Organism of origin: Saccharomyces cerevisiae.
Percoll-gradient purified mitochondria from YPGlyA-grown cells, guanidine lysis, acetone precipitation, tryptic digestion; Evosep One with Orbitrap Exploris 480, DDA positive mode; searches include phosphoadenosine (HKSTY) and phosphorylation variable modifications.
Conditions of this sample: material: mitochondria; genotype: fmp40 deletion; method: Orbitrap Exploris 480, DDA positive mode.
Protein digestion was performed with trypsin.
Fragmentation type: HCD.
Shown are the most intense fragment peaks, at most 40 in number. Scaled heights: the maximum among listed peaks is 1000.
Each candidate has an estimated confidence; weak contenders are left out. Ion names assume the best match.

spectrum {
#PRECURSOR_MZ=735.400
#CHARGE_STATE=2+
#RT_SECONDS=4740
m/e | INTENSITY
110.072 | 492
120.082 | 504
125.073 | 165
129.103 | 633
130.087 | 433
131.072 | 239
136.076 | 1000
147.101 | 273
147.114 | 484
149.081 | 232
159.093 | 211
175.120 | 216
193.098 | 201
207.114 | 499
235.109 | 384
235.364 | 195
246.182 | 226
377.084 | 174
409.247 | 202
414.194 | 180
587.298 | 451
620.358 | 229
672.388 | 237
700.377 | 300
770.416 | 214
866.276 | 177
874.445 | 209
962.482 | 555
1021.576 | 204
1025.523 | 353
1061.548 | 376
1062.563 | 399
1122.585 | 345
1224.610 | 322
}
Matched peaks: 110.07 imm. H, 120.08 imm. F, 129.10 y1-H2O, 130.09 y1-NH3, 136.08 imm. Y, 147.11 y1, 246.18 y2, 409.25 y3, 587.30 b5, 672.39 a6, 700.38 b6, 770.42 y6, 962.48 b8, 1061.55 b9, 1224.61 b10
Shortlist:
* [-17.0265]-QPIQHLFDVYVK [99%]
PTMs: cyclisation to pyroglutamate on the N-terminus
Molecular formula: C71H104N16O18
Theoretical neutral mass: 1468.7715 Da
Cleavages seen: 6 of 11
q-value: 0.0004
Species: Saccharomyces cerevisiae